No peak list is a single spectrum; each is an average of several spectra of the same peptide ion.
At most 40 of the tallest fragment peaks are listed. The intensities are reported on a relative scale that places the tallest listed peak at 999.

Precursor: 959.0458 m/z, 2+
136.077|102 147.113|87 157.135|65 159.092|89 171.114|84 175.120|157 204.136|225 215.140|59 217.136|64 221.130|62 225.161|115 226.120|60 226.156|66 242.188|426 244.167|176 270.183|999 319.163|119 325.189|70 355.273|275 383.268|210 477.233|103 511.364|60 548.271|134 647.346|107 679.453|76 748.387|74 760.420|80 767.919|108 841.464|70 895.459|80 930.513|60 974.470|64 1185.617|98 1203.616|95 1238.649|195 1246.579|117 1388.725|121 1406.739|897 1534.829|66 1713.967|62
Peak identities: {"147.113": "y1 +K", "204.136": "y2 +G", "319.163": "y3 +N[Deamidated]", "477.233": "y5 +GT", "548.271": "y6 +A", "748.387": "y8 +TV", "895.459": "y9 +F", "1238.649": "y12 +PFV", "1406.739": "y14 +PA", "1534.829": "y15 +K", "767.919": "y15^2+", "171.114": "b2 +LG", "270.183": "b3 +V", "383.268": "b4 +L", "511.364": "b5 +K", "679.453": "b7 +PA", "1713.967": "b17", "1388.725": "y14-H2O", "242.188": "a3", "355.273": "a4", "226.156": "int(KP)"}
Ranked matches: {"LGVLKPAPFVFTVAGTN[Deamidated]GK": 0.99}
PTMs: deamidation on N17 | Molecular formula: C91H145N21O24 | Calculated mass: 1916.0771 Da | Matched intensity: 72% | Cleavages seen: 12 of 18 | Residues the ladder does not order: L1-G2, P6-A7, P8-V10, T12-V13, G15-T16

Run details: The sample was taken from Escherichia coli. Fragment ions were generated by HCD.